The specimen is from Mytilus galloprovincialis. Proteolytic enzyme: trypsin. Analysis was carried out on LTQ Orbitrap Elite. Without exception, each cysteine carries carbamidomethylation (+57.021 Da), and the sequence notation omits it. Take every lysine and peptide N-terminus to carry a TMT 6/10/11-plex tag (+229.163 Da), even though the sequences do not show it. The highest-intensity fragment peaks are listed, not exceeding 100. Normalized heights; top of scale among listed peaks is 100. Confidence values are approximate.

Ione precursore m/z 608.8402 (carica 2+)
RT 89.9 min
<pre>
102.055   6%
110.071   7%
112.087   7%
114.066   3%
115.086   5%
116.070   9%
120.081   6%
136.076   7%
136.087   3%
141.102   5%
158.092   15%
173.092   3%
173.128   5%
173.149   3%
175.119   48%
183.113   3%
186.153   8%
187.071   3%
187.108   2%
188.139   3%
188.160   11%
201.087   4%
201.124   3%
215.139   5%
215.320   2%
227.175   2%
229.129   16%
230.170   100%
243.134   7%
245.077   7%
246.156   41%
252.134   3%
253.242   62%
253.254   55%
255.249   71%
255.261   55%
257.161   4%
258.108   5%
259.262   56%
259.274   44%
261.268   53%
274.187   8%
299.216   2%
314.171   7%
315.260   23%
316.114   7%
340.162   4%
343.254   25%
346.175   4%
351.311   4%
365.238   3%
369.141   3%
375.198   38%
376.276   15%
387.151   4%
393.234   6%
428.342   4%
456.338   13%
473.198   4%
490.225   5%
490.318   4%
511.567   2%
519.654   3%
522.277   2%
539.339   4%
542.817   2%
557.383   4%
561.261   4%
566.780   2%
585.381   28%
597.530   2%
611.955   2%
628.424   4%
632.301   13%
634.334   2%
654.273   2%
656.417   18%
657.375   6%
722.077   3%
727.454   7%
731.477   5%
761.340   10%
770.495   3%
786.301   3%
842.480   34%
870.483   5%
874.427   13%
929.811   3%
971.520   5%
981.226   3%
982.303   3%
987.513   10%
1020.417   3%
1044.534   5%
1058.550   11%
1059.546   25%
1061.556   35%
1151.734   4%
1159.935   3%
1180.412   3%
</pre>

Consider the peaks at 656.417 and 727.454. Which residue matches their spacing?
The spacing of 71.037 matches alanine (A), whose residue mass is 71.037.

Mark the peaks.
[(175.119, "y_1"), (246.156, "y_2"), (375.198, "y_3"), (490.225, "y_4"), (561.261, "y_5"), (632.301, "y_6"), (761.340, "y_7"), (874.427, "y_8"), (343.254, "b_1"), (456.338, "b_2"), (585.381, "b_3"), (656.417, "b_4"), (727.454, "b_5"), (842.480, "b_6"), (971.520, "b_7"), (158.092, "y_1-NH3"), (229.129, "y_2-NH3"), (473.198, "y_4-NH3"), (315.260, "a_1"), (428.342, "a_2"), (557.383, "a_3"), (628.424, "a_4"), (258.108, "internal AAD"), (314.171, "internal IEA"), (316.114, "internal ADE"), (387.151, "internal EAAD"), (102.055, "E immonium"), (112.087, "R-NH3 immonium"), (230.170, "cleaved tag")]

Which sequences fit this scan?
#1 LIEAADEAR: 99%

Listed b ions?
b1, b2, b3, b4, b5, b6 and b7.

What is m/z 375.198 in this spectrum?
Assignment for m/z 375.198: y_3, i.e. the last 3 residues (EAR), charge 1+.

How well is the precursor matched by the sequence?
The m/z calculates to 608.8404, so the error is -0.3 ppm.